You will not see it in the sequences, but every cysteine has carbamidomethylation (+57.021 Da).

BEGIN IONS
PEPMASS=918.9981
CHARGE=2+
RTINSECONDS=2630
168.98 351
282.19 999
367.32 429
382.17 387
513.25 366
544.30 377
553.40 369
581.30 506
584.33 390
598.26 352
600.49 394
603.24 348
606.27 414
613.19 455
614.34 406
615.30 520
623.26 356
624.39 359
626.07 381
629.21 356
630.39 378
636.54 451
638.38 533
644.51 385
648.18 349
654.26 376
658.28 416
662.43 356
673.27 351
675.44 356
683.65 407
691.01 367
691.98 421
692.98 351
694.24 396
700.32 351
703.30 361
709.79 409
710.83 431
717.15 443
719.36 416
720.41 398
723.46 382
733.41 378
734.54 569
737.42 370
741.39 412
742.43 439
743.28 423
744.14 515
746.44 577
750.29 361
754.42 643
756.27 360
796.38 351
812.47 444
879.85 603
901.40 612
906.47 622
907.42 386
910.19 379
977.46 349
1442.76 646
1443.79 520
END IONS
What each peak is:
| m/z | ion |
|---|---|
| 906.47 | y7+ |
| 977.46 | y8+ +A |
| 1442.76 | y13+ |
| 168.98 | b2+ +PA |
| 282.19 | b3+ +L |
| 910.19 | prec-H2O++ |
| 907.42 | y7+ isotope |
| 1443.79 | y13+ isotope |
Call: PALLPVVGIAPEWMSEK
How sure: very low
Observed mass: 1835.982 Da

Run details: The peptides come from proteins digested with trypsin. The instrument in this experiment was Orbitrap Fusion Lumos; ions were fragmented by HCD. Fragment masses are of low resolution, good to about 0.5 m/z.